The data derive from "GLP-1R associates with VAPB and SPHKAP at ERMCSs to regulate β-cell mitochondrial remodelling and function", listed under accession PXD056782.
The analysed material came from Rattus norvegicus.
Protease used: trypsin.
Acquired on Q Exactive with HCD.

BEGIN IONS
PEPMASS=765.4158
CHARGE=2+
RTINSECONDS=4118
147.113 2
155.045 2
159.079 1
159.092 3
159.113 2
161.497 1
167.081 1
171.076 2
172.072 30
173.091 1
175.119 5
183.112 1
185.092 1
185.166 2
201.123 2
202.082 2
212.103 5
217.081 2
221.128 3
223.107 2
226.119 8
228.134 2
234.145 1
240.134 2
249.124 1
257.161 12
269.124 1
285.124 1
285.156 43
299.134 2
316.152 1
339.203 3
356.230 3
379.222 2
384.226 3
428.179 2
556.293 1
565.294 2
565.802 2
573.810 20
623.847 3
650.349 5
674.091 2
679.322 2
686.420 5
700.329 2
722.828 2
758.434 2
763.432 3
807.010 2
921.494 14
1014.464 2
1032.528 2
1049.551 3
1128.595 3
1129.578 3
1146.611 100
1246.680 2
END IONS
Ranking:
1) GNLVPQGTLTSSSLR (near certain)
Elemental formula: C64H112N20O23
Mass error: -2.5 ppm
Bonds covered: 8 of 14
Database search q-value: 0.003
From protein: Formin 1 (Fmn1, D4A4Y9)
Precursor neutral mass: 1528.817 Da
Residues whose order the peaks leave open: G1-N2, G7-T8, T10-L14
Ion assignments: 155.045 [b_2-NH3] | 172.072 [b_2] | 175.119 [y_1] | 183.112 [SL-H2O internal] | 201.123 [SL internal] | 226.119 [PQ internal] | 228.134 [NL internal] | 257.161 [a_3] | 285.156 [b_3] | 356.230 [a_4] | 384.226 [b_4] | 565.294 [y_11-NH3²⁺] | 573.810 [y_11²⁺] | 650.349 [y_6] | 763.432 [y_7] | 921.494 [y_9] | 1032.528 [y_10-NH3] | 1049.551 [y_10] | 1128.595 [y_11-H2O] | 1129.578 [y_11-NH3] | 1146.611 [y_11]